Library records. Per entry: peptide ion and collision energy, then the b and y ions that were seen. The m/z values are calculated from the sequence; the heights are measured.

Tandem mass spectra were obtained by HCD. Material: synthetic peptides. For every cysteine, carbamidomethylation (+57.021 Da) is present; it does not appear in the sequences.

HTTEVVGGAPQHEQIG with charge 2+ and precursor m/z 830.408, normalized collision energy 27
239.114 = 62 <b2>; 317.182 = 7 <y3>; 340.162 = 6 <b3>; 469.204 = 22 <b4>; 568.273 = 36 <b5>;
583.283 = 22 <y5>; 607.799 = 12 <b12++>; 667.341 = 43 <b6>; 672.321 = 32 <b13++>; 724.362 = 12 <b7>;
736.350 = 100 <b14++>; 781.384 = 11 <b8>; 792.892 = 85 <b15++>; 808.395 = 59 <y7>; 852.421 = 50 <b9>;
879.432 = 7 <y8>; 936.453 = 12 <y9>; 993.475 = 54 <y10>; 1077.532 = 12 <b11>; 1092.543 = 34 <y11>;
1191.612 = 13 <y12>; 1214.591 = 11 <b12>; 1320.654 = 7 <y13>; 1343.634 = 11 <b13>; 1421.702 = 30 <y14>

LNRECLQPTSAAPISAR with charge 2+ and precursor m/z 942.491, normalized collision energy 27
175.119 = 58 <y1>; 384.235 = 15 <b3>; 513.278 = 15 <b4>; 543.325 = 27 <y5>; 828.928 = 15 <y15++>;
914.451 = 62 <b7>; 970.532 = 100 <y10>; 1098.590 = 14 <y11>; 1211.674 = 11 <y12>; 1341.658 = 33 <b12>;
1371.705 = 17 <y13>; 1500.748 = 17 <y14>; 1551.795 = 13 <b14>; 1709.864 = 16 <b16>

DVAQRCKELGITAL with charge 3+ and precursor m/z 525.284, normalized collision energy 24
132.102 = 100 <y1>; 203.139 = 64 <y2>; 215.103 = 22 <b2>; 286.140 = 6 <b3>; 304.187 = 5 <y3>;
414.198 = 2 <b4>; 550.779 = 4 <b9++>; 570.299 = 18 <b5>; 579.290 = 23 <b10++>; 635.832 = 31 <b11++>;
644.856 = 2 <y11++>; 680.374 = 23 <y12++>; 686.356 = 58 <b12++>; 721.875 = 80 <b13++>; 729.909 = 9 <y13++>;
987.468 = 3 <b8>

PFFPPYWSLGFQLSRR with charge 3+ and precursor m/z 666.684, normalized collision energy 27
175.119 = 1 <y1>; 245.128 = 26 <b2>; 392.197 = 10 <b3>; 489.250 = 1 <b4>; 625.344 = 1 <y10++>;
706.875 = 1 <y11++>; 749.366 = 1 <b6>; 755.402 = 17 <y12++>; 803.928 = 100 <y13++>; 877.462 = 63 <y14++>;
950.996 = 24 <y15++>

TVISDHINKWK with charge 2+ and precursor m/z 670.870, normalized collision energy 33
147.113 = 31 <y1>; 201.123 = 100 <b2>; 314.207 = 5 <b3>; 333.192 = 29 <y2>; 413.240 = 11 <y6++>;
461.287 = 4 <y3>; 514.270 = 23 <y8++>; 570.812 = 56 <y9++>; 575.330 = 22 <y4>; 597.817 = 4 <b10++>;
620.346 = 10 <y10++>; 653.325 = 30 <b6>; 688.414 = 15 <y5>; 766.409 = 10 <b7>; 825.473 = 29 <y6>;
880.452 = 9 <b8>; 940.500 = 12 <y7>; 1008.547 = 15 <b9>; 1027.532 = 54 <y8>; 1140.616 = 39 <y9>

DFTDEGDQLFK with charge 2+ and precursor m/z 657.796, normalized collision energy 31
147.113 = 46 <y1>; 263.103 = 70 <b2>; 294.181 = 37 <y2>; 364.150 = 24 <b3>; 407.265 = 26 <y3>;
608.220 = 5 <b5>; 650.351 = 9 <y5>; 707.372 = 66 <y6>; 836.415 = 58 <y7>; 951.442 = 80 <y8>;
1052.490 = 100 <y9>

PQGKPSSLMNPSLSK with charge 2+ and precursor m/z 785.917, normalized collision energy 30
147.113 = 8 <y1>; 226.119 = 61 <b2>; 234.145 = 15 <y2>; 283.140 = 19 <b3>; 347.229 = 2 <y3>;
411.235 = 33 <b4>; 531.314 = 22 <y5>; 580.803 = 6 <y11++>; 595.320 = 2 <b6>; 612.806 = 3 <b12++>;
645.357 = 13 <y6>; 669.348 = 2 <b13++>; 673.361 = 5 <y13++>; 712.864 = 2 <b14++>; 737.390 = 5 <y14++>;
776.397 = 6 <y7>; 795.436 = 2 <b8>; 926.476 = 6 <b9>; 976.513 = 5 <y9>; 1040.519 = 14 <b10>;
1063.545 = 6 <y10>; 1160.598 = 100 <y11>; 1337.688 = 6 <b13>; 1345.714 = 13 <y13>

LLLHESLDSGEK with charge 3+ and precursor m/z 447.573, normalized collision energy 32
147.113 = 19 <y1>; 210.608 = 1 <y4++>; 227.175 = 12 <b2>; 276.155 = 3 <y2>; 303.684 = 1 <b5++>;
333.177 = 7 <y3>; 420.209 = 39 <y4>; 461.256 = 1 <b8++>; 477.318 = 1 <b4>; 501.230 = 100 <y9++>;
535.236 = 24 <y5>; 557.772 = 46 <y10++>; 597.804 = 1 <b11++>; 606.361 = 2 <b5>; 614.314 = 35 <y11++>;
648.320 = 7 <y6>; 693.393 = 9 <b6>; 735.352 = 22 <y7>; 864.395 = 38 <y8>; 921.504 = 1 <b8>;
1001.453 = 9 <y9>